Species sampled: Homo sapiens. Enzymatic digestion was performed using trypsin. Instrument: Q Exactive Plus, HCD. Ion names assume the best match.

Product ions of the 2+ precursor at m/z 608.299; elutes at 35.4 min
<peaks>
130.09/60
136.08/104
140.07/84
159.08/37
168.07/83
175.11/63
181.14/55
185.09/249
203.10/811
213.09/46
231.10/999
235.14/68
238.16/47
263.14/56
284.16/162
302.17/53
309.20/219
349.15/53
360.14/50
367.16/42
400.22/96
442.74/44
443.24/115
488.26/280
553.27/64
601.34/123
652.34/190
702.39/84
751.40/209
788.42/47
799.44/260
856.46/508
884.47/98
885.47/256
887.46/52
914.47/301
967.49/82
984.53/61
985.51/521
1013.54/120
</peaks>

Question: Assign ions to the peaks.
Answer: 181.14 (y1) | 238.16 (y2) | 488.26 (y4) | 601.34 (y5) | 702.39 (y6) | 799.44 (y7) | 400.22 (y7++) | 856.46 (y8) | 985.51 (y9) | 231.10 (b2) | 360.14 (b3) | 967.49 (y9-H2O) | 213.09 (b2-H2O) | 203.10 (a2) | 284.16 (internal TLS-H2O) | 302.17 (internal TLS) | 136.08 (imm. Y)

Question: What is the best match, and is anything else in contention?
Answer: TEEGPTLSYGR(+6) (0.99)

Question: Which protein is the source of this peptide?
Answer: Matrin-3 (MATR3, P43243), residues 150 to 160.